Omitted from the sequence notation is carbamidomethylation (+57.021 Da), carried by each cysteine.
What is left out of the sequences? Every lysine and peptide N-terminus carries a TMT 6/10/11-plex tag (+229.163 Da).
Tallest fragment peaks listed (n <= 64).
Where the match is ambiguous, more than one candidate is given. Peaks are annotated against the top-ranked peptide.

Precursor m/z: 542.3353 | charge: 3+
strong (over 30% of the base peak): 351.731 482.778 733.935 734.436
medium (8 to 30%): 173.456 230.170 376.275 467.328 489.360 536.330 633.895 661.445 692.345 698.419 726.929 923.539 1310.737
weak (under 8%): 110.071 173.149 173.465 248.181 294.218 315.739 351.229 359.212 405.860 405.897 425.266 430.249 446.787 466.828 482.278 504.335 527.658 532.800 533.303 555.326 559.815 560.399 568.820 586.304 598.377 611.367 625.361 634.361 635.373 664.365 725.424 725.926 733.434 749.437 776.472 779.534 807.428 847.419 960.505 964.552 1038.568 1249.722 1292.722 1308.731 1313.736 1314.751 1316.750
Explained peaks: [(376.28, "y1 +K"), (489.36, "y2 +L"), (560.40, "y3 +A"), (661.45, "y4 +T"), (776.47, "y5 +D"), (923.54, "y6 +F"), (1038.57, "y7 +D"), (294.22, "b1^2+ +K"), (351.73, "b2^2+ +D"), (425.27, "b3^2+ +F"), (964.55, "b4 +D"), (482.78, "b4^2+"), (533.30, "b5^2+ +T"), (568.82, "b6^2+ +A"), (1249.72, "b7 +L"), (625.36, "b7^2+"), (559.82, "b6-H2O^2+"), (536.33, "precursor-H2O^3+"), (230.17, "tag ion")]
Call: KDFDTALK
Chance of being right: 99%
Mods: only the fixed ones; Monoisotopic mass: 1623.9804 Da; Error: +2.2 ppm; Share of listed intensity explained: 38%; Backbone bonds with an ion: 7 of 7; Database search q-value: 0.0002; Taxon: Homo sapiens; Neutral mass: 1623.984 Da; Order taken from the database: none

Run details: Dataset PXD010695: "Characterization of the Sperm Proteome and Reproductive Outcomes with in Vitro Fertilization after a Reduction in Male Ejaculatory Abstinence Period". Organism of origin: Homo sapiens. Sample details: material: sperm from semen; clinical group: normal. The proteins were cleaved with trypsin. Fragment spectra were generated by HCD and measured on Orbitrap Fusion.